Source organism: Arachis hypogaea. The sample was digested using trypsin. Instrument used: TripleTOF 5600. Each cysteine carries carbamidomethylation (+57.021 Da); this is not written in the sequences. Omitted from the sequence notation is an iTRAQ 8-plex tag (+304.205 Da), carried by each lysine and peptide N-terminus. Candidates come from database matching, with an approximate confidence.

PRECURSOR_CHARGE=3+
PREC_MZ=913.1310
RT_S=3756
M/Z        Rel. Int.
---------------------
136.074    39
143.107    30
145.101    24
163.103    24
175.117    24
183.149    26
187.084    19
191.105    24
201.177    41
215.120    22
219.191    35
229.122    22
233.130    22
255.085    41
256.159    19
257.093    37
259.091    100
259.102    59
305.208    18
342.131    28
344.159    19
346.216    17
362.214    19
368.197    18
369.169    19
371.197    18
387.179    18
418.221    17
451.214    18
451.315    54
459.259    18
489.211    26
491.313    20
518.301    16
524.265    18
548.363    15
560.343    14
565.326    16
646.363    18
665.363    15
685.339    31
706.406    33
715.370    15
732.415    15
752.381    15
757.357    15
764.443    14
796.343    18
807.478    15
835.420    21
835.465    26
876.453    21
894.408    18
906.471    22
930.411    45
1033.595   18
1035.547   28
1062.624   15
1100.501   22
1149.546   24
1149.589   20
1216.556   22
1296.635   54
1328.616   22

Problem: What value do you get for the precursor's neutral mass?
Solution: Take the m/z, subtract 1.00728, multiply what remains by 3, and you get 2736.371 Da.

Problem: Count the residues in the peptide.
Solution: 21 amino acid residues.

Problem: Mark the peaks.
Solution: 175.117 (y1 +R) | 685.339 (y5) | 930.411 (y7 +NM) | 1100.501 (y9 +AV) | 1328.616 (y11 +LD) | 491.313 (b2 +SV) | 706.406 (b4 +SQ) | 906.471 (b6 +EA) | 1149.589 (b8 +EN) | 1296.635 (b9 +F) | 560.343 (b3-H2O)

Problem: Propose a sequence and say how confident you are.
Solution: SVSQEAENFLLDAVNMSFFER, probability 90%

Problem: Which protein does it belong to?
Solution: Uncharacterized protein (Ahy_A05g024477, A0A445D5U1), residues 82 to 102.